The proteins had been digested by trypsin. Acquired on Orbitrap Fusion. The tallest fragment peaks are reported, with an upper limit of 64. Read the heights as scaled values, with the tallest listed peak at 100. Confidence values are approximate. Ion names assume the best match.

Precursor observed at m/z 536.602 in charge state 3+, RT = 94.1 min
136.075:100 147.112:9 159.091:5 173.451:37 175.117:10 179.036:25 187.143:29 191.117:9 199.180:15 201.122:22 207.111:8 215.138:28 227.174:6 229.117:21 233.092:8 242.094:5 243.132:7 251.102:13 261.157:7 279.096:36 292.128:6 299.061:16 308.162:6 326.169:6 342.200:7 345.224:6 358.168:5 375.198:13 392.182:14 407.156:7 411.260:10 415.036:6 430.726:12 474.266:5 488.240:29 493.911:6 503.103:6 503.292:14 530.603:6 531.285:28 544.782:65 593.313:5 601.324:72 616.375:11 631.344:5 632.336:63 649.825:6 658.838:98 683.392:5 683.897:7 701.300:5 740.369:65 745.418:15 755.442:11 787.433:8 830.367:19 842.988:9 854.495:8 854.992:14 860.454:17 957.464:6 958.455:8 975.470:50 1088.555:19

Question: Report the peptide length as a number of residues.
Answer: 14 residues long.

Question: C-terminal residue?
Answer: Lysine, i.e. K.

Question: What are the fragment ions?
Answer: y1 +K 147.11, y2 +N 261.16, y3 +N 375.20, y4 +K 503.29, y5 +L 616.38, y6 +E 745.42, y7 +D 860.45, y7++ 430.73, y8 +D 975.47, y8++ 488.24, y9 +L 1088.56, y9++ 544.78, y10++ +L 601.32, y11++ +D 658.84, y12++ +Y 740.37, b3 +GAY 292.13, b4 +D 407.16, y3-NH3 358.17, y8-H2O 957.46, y11-H2O++ 649.83, p-H2O+++ 530.60, int LL-CO 199.18, int DL-CO 201.12, int EL-CO 215.14, int LL 227.17, int DL 229.12, int EL 243.13, int YD-CO 251.10, int YD 279.10, int DLL 342.20, int YDL 392.18, imm Y 136.08

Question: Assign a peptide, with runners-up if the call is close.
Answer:
- GAYDLLDDELKNNK	99%

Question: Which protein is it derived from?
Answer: Extracellular solute-binding protein (ABID13_001898, A0A3E2VDQ1, Enterocloster citroniae), residues 321 to 334 (not unique: other genes encoding it, 1).

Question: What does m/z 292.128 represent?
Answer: m/z 292.128 corresponds to b3, i.e. the first 3 residues (GAY), charge 1+.